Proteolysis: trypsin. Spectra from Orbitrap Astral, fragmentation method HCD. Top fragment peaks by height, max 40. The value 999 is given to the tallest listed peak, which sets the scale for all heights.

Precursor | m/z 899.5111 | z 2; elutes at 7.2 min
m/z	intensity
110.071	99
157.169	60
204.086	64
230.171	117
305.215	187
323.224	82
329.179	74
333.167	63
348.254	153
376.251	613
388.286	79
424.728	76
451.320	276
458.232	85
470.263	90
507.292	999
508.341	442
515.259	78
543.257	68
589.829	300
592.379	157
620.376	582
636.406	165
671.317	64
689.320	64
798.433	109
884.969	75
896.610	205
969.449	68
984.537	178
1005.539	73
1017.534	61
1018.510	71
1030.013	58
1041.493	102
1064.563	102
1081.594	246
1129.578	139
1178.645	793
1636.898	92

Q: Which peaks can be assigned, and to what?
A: 451.32 (y1) | 508.34 (y2) | 636.41 (y3) | 984.54 (y6) | 1081.59 (y7) | 1178.65 (y8) | 589.83 (y8²⁺) | 376.25 (b1) | 507.29 (b2) | 620.38 (b3) | 1064.56 (y7-NH3) | 348.25 (a1) | 592.38 (a3) | 543.26 (int(PPNSF)) | 671.32 (int(PPNSFQ)) | 305.22 (whole tag)

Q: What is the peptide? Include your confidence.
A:
1) [TMTpro]-AMLPPNSFQGK[TMTpro], probability 0.99

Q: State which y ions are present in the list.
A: y1, y2, y3, y6, y7 and y8.

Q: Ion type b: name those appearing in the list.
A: b1, b2 and b3.

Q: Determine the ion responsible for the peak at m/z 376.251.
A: It is b1 at m/z 376.251: the first residue (A), charge 1+.